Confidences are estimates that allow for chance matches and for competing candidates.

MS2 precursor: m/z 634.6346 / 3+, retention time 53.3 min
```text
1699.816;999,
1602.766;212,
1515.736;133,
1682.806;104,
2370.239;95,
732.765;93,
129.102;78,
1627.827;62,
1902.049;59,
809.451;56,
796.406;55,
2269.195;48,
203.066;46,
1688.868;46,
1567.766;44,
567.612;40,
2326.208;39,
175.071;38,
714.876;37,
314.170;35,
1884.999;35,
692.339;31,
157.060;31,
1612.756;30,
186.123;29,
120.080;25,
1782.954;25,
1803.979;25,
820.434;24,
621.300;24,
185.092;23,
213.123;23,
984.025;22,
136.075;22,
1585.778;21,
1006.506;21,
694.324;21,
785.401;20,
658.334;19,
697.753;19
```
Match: SDPSGAYFAWKATAMGKN
Match confidence: 0.90
Modified residues: none
Theoretical neutral mass: 1900.8778 Da
Mass error: +2.2 ppm
Share of listed intensity explained: 62%
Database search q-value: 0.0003
Precursor neutral mass: 1900.882 Da
Stretches of unproven order: S1-D2, G5-A9, T13-N18
Interpreted peaks:
120.080 F immonium
136.075 Y immonium
175.071 a2+
185.092 int PS
186.123 int GK
203.066 b2+
621.300 y6+
692.339 y7+
820.434 y8+
1006.506 y9+
1515.736 y14+
1602.766 y15+
1682.806 y16-NH3+
1699.816 y16+

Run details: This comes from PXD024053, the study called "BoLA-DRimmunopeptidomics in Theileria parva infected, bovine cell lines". Origin (species): Bos taurus. No protease digestion was performed before the peptides were measured.